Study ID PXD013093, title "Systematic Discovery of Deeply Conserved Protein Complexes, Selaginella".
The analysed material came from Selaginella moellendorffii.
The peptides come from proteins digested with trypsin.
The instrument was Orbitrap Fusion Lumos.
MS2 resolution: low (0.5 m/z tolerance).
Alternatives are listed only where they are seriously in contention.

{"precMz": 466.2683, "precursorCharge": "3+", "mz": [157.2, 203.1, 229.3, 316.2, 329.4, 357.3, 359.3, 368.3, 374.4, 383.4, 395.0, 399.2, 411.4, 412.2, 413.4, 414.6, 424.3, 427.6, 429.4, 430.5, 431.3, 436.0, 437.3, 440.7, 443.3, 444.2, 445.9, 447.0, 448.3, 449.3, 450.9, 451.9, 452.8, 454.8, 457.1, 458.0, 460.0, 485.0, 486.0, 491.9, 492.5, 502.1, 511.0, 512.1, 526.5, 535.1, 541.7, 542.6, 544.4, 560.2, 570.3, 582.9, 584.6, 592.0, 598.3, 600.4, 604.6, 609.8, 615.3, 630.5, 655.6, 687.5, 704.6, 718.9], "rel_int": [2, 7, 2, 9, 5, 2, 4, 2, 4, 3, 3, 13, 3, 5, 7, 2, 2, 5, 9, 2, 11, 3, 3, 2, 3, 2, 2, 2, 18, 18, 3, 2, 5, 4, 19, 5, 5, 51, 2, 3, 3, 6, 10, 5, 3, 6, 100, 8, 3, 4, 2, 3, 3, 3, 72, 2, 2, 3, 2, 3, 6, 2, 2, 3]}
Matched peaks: y9^2+ at 485.0, y10^2+ at 541.7, y11^3+ at 399.2, b2 at 203.1, b3 at 316.2, b4 at 429.4, b5 at 544.4, b6 at 615.3, b9^2+ at 457.1, y5 or y11^2+ at 598.3, b4 isotope at 430.5
Sequence: SDILDAALLRPGR, high
Modifications: none; Calculated monoisotopic mass: 1395.7834 Da; Error: -0.2 ppm; Share of listed intensity explained: 56%; Cleavages seen: 6 of 12; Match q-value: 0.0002; Species: Selaginella moellendorffii